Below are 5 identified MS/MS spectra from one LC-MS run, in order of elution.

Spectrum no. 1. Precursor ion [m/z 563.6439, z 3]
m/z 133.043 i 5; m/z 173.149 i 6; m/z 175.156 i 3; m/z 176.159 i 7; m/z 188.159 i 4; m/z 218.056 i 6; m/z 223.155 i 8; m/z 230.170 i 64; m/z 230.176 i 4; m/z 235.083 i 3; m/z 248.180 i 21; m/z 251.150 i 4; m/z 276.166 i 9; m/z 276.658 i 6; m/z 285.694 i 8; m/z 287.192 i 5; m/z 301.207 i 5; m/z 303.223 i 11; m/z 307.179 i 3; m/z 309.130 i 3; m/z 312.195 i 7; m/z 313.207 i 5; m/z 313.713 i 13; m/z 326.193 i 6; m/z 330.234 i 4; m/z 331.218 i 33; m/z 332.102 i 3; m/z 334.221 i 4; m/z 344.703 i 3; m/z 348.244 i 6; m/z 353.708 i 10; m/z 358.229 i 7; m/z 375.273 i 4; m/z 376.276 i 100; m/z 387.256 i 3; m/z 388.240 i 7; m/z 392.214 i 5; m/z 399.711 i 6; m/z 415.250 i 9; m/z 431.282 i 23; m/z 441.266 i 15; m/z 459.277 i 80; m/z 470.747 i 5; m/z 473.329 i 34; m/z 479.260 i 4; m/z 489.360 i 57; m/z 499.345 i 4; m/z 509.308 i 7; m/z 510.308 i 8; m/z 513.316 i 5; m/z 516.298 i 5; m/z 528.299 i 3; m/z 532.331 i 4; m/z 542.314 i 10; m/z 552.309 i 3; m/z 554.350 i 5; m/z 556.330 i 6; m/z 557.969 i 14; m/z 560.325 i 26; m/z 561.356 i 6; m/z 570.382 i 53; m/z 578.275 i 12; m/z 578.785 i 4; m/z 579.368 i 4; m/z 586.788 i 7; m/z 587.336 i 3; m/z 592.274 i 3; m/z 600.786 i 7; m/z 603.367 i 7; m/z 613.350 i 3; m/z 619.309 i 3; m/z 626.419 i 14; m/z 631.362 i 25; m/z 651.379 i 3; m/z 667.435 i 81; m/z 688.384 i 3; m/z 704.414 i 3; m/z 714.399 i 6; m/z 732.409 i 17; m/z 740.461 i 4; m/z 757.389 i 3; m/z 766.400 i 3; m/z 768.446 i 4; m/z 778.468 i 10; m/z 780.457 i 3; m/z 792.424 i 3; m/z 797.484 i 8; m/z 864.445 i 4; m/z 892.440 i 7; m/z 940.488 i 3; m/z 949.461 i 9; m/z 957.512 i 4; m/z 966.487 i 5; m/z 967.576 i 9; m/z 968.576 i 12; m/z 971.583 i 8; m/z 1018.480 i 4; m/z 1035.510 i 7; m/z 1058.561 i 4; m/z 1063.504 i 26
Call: (tmt)-AGTTATC(cam)GNHIK(tmt)
Chance of being right: 99%
Calculated monoisotopic mass: 1687.9081 Da | Stretches of unproven order: none
Annotation:
376.28 → y1
489.36 → y2
626.42 → y3
313.71 → y3^2
740.46 → y4
797.48 → y5
957.51 → y6
479.26 → y6^2
1058.56 → y7
301.21 → b1
358.23 → b2
459.28 → b3
560.33 → b4
631.36 → b5
732.41 → b6
892.44 → b7
949.46 → b8
1063.50 → b9
600.79 → b10^2
780.46 → y5-17
940.49 → y6-17
470.75 → y6-17^2
441.27 → b3-18
542.31 → b4-18
613.35 → b5-18
714.40 → b6-18
592.27 → b10-17^2
330.23 → a2
431.28 → a3
532.33 → a4
603.37 → a5
704.41 → a6
864.45 → a7
1035.51 → a9
557.97 → p-17^3
223.16 → internal-HI-28
251.15 → internal-HI
309.13 → internal-GNH
332.10 → internal-C(cam)GN
133.04 → immonium C(cam)
230.17 → intact tag

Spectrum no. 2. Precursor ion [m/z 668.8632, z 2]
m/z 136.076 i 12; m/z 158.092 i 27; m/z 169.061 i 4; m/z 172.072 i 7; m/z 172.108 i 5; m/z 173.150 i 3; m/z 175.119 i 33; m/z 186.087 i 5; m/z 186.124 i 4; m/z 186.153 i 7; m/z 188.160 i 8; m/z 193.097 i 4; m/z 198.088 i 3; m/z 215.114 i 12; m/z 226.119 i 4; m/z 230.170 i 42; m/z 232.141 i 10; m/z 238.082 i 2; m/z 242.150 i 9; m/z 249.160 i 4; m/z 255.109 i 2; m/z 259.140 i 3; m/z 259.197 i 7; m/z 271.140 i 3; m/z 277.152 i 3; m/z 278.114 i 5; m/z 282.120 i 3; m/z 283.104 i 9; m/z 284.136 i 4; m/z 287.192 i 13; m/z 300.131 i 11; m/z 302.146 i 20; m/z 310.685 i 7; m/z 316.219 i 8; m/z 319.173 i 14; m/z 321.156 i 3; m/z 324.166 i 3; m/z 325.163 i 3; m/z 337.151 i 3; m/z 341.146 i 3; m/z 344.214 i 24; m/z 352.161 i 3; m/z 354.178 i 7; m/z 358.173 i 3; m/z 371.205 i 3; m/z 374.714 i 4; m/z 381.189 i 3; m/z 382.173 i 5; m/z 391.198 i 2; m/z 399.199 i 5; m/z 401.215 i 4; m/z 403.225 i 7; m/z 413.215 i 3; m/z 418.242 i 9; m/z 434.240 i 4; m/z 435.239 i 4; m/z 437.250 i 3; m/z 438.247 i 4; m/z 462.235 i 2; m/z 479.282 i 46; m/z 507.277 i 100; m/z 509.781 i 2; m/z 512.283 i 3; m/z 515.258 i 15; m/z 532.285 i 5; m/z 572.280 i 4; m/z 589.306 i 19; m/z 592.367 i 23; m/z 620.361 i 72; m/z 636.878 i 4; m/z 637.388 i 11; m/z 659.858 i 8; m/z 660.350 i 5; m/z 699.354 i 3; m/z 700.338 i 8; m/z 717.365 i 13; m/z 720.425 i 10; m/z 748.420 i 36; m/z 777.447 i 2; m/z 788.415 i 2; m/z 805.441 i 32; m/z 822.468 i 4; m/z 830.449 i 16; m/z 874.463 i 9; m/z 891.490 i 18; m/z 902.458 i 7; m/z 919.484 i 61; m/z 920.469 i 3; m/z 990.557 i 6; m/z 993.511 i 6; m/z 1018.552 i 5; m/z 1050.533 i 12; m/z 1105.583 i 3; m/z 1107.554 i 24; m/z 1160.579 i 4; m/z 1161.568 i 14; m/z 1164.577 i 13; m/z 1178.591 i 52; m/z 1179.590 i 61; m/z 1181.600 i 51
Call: (tmt)-GGYLQGNVSGR
Chance of being right: 99%
Calculated monoisotopic mass: 1335.7098 Da | Stretches of unproven order: none
Annotation:
175.12 → y1
232.14 → y2
319.17 → y3
418.24 → y4
532.29 → y5
589.31 → y6
717.37 → y7
830.45 → y8
993.51 → y9
1050.53 → y10
287.19 → b1
344.21 → b2
507.28 → b3
620.36 → b4
748.42 → b5
805.44 → b6
919.48 → b7
1018.55 → b8
1105.58 → b9
158.09 → y1-17
215.11 → y2-17
302.15 → y3-17
401.22 → y4-17
515.26 → y5-17
572.28 → y6-17
699.35 → y7-18
700.34 → y7-17
788.42 → b6-17
902.46 → b7-17
259.20 → a1
316.22 → a2
479.28 → a3
592.37 → a4
720.43 → a5
777.45 → a6
891.49 → a7
990.56 → a8
659.86 → p-18^2
660.35 → p-17^2
172.07 → internal-GN
186.09 → internal-QG
242.15 → internal-LQ
271.14 → internal-GNV
300.13 → internal-QGN
358.17 → internal-GNVS
399.20 → internal-QGNV
413.22 → internal-LQGN
462.24 → internal-GYLQ
136.08 → immonium Y
230.17 → intact tag

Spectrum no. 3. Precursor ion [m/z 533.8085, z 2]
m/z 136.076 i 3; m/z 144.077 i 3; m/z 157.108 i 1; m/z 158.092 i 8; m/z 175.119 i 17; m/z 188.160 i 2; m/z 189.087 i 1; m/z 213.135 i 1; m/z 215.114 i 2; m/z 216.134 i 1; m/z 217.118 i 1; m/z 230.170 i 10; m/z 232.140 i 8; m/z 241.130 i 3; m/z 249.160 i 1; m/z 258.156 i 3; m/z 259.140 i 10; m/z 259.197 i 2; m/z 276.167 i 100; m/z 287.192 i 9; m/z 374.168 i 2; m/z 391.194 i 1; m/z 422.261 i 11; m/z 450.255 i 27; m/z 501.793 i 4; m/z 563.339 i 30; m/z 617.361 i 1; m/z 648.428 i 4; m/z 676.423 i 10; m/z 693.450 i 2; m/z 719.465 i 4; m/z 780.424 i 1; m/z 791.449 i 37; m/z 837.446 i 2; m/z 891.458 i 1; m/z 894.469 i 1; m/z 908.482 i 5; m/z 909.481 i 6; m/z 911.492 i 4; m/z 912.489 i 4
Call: (tmt)-GYLIDTR
Chance of being right: 99%
Calculated monoisotopic mass: 1065.6021 Da | Stretches of unproven order: none
Annotation:
175.12 → y1
276.17 → y2
391.19 → y3
617.36 → y5
780.42 → y6
287.19 → b1
450.26 → b2
563.34 → b3
676.42 → b4
791.45 → b5
157.11 → y1-18
158.09 → y1-17
258.16 → y2-18
259.14 → y2-17
374.17 → y3-17
259.20 → a1
422.26 → a2
648.43 → a4
136.08 → immonium Y
230.17 → intact tag

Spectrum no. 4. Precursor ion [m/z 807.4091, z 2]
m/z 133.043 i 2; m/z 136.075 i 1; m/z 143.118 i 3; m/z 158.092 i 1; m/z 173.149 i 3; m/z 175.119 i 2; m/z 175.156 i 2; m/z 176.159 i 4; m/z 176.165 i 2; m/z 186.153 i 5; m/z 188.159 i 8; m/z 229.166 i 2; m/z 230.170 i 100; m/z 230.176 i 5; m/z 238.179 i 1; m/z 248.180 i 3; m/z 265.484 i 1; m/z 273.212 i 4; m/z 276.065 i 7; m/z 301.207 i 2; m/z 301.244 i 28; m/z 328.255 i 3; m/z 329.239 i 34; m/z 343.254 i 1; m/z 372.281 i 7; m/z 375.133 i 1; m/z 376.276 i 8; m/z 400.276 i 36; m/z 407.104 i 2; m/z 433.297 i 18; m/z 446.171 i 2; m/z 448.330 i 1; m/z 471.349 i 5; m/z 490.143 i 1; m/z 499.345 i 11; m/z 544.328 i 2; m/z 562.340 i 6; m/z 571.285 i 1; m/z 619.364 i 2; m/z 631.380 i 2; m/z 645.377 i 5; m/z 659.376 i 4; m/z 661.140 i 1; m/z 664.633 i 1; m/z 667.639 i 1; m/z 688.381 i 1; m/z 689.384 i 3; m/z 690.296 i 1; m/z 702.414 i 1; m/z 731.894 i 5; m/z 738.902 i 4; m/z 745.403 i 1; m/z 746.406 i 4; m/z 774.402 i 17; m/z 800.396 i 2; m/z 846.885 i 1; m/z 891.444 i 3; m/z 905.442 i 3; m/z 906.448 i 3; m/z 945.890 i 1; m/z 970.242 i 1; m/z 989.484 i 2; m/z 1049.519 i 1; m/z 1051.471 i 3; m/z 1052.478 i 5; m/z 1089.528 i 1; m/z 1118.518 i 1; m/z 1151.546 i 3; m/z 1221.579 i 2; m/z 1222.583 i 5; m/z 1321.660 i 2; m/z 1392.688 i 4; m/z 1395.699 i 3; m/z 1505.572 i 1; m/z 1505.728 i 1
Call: (tmt)-VAVC(cam)DMM(ox)EGK(tmt)
Chance of being right: 95%
Calculated monoisotopic mass: 1612.8029 Da | Stretches of unproven order: none
Annotation:
376.28 → y1
433.30 → y2
562.34 → y3
329.24 → b1
400.28 → b2
499.35 → b3
659.38 → b4
774.40 → b5
905.44 → b6
1052.48 → b7
544.33 → y3-18
645.38 → y4-64
891.44 → y6-64
1051.47 → y7-64
1221.58 → y9-64
301.24 → a1
372.28 → a2
471.35 → a3
631.38 → a4
746.41 → a5
276.07 → internal-C(cam)D
375.13 → internal-VC(cam)D
407.10 → internal-C(cam)DM
446.17 → internal-AVC(cam)D
133.04 → immonium C(cam)
230.17 → intact tag
906.45 → b6 M+1

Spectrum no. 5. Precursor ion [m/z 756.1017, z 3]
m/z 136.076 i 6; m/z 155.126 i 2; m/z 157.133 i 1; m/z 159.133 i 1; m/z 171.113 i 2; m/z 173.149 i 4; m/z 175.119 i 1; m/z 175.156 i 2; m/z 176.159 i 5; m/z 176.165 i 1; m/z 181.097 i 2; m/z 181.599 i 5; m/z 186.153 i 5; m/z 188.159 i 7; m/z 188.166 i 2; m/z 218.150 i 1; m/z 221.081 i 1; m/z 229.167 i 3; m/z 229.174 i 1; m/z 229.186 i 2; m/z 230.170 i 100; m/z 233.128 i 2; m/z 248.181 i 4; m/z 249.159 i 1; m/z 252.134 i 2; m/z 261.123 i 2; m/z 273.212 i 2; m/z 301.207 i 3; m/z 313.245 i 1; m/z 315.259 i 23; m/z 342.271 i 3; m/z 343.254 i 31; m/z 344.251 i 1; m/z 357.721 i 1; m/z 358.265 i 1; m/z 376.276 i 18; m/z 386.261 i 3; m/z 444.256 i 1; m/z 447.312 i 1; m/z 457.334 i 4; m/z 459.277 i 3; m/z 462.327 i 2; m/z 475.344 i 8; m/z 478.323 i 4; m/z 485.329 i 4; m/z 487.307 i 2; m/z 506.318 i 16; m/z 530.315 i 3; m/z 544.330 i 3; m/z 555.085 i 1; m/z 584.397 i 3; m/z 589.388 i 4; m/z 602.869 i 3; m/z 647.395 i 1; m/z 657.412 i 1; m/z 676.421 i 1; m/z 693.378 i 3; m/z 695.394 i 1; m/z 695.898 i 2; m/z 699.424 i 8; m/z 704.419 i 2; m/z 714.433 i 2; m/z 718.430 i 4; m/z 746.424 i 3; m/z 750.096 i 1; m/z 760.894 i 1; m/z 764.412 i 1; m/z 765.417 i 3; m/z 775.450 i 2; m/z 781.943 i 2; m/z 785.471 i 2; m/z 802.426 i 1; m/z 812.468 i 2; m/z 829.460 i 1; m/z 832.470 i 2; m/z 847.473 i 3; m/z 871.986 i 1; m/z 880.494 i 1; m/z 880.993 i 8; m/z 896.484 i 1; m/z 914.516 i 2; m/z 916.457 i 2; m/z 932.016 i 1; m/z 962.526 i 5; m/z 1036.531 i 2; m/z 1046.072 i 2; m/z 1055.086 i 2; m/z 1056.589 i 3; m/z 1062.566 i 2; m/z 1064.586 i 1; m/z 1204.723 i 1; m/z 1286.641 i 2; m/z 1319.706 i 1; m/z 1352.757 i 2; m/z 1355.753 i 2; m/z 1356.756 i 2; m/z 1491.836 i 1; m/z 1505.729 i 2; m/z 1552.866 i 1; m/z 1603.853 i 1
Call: (tmt)-IYPTATGEK(tmt)EENVK(tmt)
Chance of being right: 99%
Calculated monoisotopic mass: 2265.2825 Da | Stretches of unproven order: G7-E8
Annotation:
376.28 → y1
475.34 → y2
589.39 → y3
718.43 → y4
847.47 → y5
1204.72 → y6
602.87 → y6^2
695.90 → y8^2
1491.84 → y9
746.42 → y9^2
781.94 → y10^2
832.47 → y11^2
880.99 → y12^2
962.53 → y13^2
343.25 → b1
506.32 → b2
704.42 → b4
775.45 → b5
1062.57 → b8
896.48 → b12^2
358.27 → y1-18
457.33 → y2-18
829.46 → y5-18
871.99 → y12-18^2
315.26 → a1
478.32 → a2
676.42 → a4
750.10 → p-18^3
136.08 → immonium Y
230.17 → intact tag
Looks chimeric with: (tmt)-SGLGLGAASGSTSGSGPADSVM(ox)R (3+, m/z 756.38): y1 175.12, b3 487.31, b4 544.33, b5 657.41, b6 714.43, b7 785.47

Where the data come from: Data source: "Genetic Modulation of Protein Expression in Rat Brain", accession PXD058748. Species: Rattus norvegicus. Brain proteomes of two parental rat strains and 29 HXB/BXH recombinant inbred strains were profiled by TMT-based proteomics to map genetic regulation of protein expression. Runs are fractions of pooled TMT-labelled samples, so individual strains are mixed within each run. Protease used: trypsin. Acquired on Orbitrap Fusion with HCD.